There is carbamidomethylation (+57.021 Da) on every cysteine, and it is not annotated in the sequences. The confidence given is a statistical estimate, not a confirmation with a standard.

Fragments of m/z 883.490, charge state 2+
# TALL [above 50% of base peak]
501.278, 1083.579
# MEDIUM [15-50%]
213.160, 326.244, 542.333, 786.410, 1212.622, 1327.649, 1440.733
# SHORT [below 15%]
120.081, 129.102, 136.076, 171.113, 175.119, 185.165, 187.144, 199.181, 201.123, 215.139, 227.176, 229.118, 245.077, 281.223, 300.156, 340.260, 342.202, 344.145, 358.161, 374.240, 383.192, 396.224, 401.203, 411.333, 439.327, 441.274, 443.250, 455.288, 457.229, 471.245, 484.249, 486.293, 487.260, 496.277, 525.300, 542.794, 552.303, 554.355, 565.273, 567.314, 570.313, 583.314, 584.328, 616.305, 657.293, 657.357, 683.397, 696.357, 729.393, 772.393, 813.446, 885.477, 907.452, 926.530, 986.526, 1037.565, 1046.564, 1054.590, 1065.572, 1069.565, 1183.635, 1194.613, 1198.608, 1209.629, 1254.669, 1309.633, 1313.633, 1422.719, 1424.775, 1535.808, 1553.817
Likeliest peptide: VILLDEPTVGLDPASAR (prob. 0.99)
Elemental formula: C78H132N20O26 | Share of listed intensity explained: 78% | Cleavages seen: 12 of 16 | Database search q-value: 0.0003 | Measured neutral mass: 1764.965 Da
Explained peaks: y1 (175.119) | y5 (501.278) | y6 (616.305) | y7 (729.393) | y8 (786.410) | y9 (885.477) | y10 (986.526) | y11 (1083.579) | y12 (1212.622) | y13 (1327.649) | y14 (1440.733) | y15 (1553.817) | b2 (213.160) | b3 (326.244) | b4 (439.327) | b5 (554.355) | b6 (683.397) | y5-NH3 (484.249) | y11-H2O (1065.572) | y12-H2O (1194.613) | y13-H2O (1309.633) | y14-H2O (1422.719) | y15-H2O (1535.808) | a2 (185.165) | a4 (411.333) | internal-GL (171.113) | internal-IL-CO (199.181) | internal-TV (201.123) | internal-IL (227.176) | internal-LD (229.118) | internal-DE (245.077) | internal-ILL (340.260) | internal-LLD (342.202) | internal-LDE (358.161) | internal-GLDP (383.192) | internal-ILLD (455.288) | internal-LLDE (471.245)

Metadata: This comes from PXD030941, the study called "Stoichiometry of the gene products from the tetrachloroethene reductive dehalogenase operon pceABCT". Digest: trypsin. The peptides were measured on Orbitrap Exploris 480.